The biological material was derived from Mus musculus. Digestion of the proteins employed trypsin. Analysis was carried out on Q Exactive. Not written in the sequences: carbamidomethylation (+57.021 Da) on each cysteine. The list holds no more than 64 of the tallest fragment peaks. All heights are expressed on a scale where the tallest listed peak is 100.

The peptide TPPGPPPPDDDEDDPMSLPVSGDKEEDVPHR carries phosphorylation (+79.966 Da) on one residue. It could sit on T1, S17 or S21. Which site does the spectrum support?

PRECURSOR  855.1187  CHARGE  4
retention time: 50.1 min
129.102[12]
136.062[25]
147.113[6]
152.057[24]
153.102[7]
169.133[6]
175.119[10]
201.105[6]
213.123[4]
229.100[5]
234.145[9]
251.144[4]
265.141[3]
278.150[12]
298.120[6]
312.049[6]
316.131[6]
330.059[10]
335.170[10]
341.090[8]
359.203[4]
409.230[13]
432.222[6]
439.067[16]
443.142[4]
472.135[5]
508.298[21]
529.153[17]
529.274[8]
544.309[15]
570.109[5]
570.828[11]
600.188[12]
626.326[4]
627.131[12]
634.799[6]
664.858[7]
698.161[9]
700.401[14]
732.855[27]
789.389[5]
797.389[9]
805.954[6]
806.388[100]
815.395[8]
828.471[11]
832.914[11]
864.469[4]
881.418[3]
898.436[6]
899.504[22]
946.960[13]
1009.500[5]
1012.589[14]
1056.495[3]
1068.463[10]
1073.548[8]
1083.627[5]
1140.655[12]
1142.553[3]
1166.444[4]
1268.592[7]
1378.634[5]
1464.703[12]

Supporting ion data: y15++ at 832.914, y16++ at 898.436 and y17++ at 946.960. Fit: T1, not S17. Compatible with y13++ at 732.855, y17++ at 946.960 and y13 at 1464.703: T1. Not compatible: S21. The answer is T1, corresponding to T(ph)PPGPPPPDDDEDDPMSLPVSGDKEEDVPHR.

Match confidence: 0.99
Explained peaks: 175.12 [y1]; 278.15 [b3-H3PO4]; 298.12 [internal-PMS-H2O]; 316.13 [internal-PMS]; 335.17 [b4-H3PO4]; 409.23 [y3]; 432.22 [b5-H3PO4]; 443.14 [internal-PDDD]; 508.30 [y4]; 529.27 [b6-H3PO4]; 626.33 [b7-H3PO4]; 634.80 [y11++]; 732.86 [y13++]; 789.39 [y14++]; 832.91 [y15++]; 881.42 [y7]; 898.44 [y16++]; 946.96 [y17++]; 1009.50 [y8]; 1068.46 [b11-H3PO4]; 1166.44 [b11]; 1268.59 [y11]; 1464.70 [y13]